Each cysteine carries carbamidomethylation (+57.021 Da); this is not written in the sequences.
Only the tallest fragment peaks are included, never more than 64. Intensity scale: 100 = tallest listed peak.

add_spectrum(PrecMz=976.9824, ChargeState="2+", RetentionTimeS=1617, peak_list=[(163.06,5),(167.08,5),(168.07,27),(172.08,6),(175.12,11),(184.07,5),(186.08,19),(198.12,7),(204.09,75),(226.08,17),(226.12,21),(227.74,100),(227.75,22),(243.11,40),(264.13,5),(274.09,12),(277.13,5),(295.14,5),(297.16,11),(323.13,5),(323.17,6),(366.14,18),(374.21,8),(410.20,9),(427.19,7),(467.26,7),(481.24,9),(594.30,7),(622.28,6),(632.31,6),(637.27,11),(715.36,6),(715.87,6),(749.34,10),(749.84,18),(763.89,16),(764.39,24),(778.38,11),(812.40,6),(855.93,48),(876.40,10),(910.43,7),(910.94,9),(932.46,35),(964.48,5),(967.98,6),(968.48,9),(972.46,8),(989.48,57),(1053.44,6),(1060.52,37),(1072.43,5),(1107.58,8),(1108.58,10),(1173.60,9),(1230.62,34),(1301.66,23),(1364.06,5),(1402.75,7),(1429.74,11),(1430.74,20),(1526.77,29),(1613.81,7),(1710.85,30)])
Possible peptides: {"NQPSPQAGLAGPGPSGYGAAR": 0.99}
Modifications: none
Intensity explained: 54%
Bond coverage: 14 of 20
Measured neutral mass: 1951.950 Da
Order not shown by the fragments: N1-Q2, P12-G13, P14-S15, G16-Y17, G18-A20
Fragment ions:
  175.12 y1
  198.12 int QP-28
  226.08 b2-17
  226.12 int QP
  243.11 b2
  297.16 int PQA
  323.13 b3-17
  374.21 y4
  410.20 int QPSP
  427.19 b4
  467.26 int PQAGL
  481.24 int PSPQA
  594.30 y6
  715.36 y16^2
  763.89 y17^2
  764.39 y17^2 isotope
  778.38 y8
  855.93 y19^2
  932.46 y10
  964.48 b10
  967.98 prec-18^2
  968.48 prec-17^2
  972.46 y11-17
  989.48 y11
  1060.52 y12
  1173.60 y13
  1230.62 y14
  1301.66 y15
  1526.77 y17
  1613.81 y18
  1710.85 y19

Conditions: Cleaved with trypsin. The fragments were produced by HCD.